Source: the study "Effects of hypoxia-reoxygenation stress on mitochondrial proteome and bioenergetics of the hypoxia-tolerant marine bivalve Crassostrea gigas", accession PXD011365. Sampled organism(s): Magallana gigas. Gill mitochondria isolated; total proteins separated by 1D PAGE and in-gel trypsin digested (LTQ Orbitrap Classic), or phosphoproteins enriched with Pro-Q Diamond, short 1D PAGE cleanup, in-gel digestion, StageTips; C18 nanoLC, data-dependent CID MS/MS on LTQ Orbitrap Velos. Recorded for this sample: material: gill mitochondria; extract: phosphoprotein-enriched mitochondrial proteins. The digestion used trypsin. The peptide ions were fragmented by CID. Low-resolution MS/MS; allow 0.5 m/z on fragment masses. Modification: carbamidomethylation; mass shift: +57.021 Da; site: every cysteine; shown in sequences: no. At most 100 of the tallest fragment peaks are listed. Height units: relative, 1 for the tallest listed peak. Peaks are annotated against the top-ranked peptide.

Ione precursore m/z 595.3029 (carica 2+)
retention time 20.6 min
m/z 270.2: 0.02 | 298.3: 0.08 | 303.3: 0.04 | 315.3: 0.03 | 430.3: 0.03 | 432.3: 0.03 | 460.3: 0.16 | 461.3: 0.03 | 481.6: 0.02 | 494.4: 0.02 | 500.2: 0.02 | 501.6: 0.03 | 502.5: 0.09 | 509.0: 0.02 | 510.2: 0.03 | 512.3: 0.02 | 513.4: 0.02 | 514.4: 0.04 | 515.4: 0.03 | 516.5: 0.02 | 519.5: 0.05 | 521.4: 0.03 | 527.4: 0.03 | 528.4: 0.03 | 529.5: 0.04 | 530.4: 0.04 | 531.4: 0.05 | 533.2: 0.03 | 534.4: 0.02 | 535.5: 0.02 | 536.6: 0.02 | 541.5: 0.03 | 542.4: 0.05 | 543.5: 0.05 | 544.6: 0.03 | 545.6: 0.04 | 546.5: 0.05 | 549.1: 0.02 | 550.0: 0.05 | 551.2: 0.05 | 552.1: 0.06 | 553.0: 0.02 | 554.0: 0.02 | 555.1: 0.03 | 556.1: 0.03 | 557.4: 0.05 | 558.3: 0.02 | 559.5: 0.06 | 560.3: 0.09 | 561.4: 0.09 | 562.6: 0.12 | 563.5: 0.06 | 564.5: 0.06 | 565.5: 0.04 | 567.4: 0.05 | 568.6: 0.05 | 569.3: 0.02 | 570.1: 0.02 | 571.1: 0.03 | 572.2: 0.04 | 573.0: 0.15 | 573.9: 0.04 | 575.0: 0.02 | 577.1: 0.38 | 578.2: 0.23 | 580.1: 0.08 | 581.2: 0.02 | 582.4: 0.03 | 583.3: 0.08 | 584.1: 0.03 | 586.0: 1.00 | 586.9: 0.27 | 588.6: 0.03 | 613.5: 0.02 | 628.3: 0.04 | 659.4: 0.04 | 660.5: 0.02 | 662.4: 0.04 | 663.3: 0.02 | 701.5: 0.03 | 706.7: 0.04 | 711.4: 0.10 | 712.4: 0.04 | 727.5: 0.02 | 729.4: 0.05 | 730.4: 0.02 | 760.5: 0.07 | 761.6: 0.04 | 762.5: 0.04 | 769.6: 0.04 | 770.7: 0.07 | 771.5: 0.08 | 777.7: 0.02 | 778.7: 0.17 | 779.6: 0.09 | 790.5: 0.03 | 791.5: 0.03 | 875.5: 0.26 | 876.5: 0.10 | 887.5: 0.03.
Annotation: 586.0 -> parent-H2O++, 875.5 -> y7, 876.5 -> y7 iso1, 502.5 -> y8++, 560.3 -> y4, 298.3 -> b2-NH3, 760.5 -> y6, 531.4 -> b4, 659.4 -> y5, 761.6 -> y6 iso1, 303.3 -> y2, 432.3 -> y3, 430.3 -> b3, 887.5 -> b7, 660.5 -> y5 iso1
Rank 1: WKDTVQEQR [very strong, 99%]
Chemical formula: C51H80N16O17
Precursor mass error: +2.1 ppm
Intensity explained: 31%
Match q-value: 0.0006
Precursor neutral mass: 1188.591 Da
Residues whose order the peaks leave open: Q8-R9